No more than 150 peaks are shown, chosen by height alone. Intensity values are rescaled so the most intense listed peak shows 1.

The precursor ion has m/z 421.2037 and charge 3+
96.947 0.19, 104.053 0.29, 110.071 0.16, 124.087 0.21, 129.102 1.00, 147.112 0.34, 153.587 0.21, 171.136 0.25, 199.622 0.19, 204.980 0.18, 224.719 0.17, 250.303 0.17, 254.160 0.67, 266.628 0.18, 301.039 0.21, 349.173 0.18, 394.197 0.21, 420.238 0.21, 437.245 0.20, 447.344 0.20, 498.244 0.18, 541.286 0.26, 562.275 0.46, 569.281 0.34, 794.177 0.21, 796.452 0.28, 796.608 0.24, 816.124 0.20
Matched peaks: 147.112 [y1], 349.173 [y3], 562.275 [y5], 254.160 [b2], 498.244 [b4], 569.281 [b5], 129.102 [y1-18], 541.286 [a5], 104.053 [immonium M]
Hits:
1. RPPM(ox)AMVNSDK (confidence 0.98)
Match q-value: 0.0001
From protein: Isocitrate dehydrogenase [NADP] (idh, A0A0K2G8E9)
Protein's organism: Nitrospira moscoviensis

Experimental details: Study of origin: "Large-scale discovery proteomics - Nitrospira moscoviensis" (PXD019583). Species: Nitrospira moscoviensis. Sample conditions: run type: fraction series; strain: M-1; genome: NZ_CP011801.1; material: cells; medium: NOB mineral salts medium with nitrite; setting: membrane bioreactor, steady state; extract: soluble protein fraction, high pH reversed-phase fractionated; fraction: high pH fraction 4. Proteins were cut into peptides with trypsin. Note that the instrument was Q Exactive.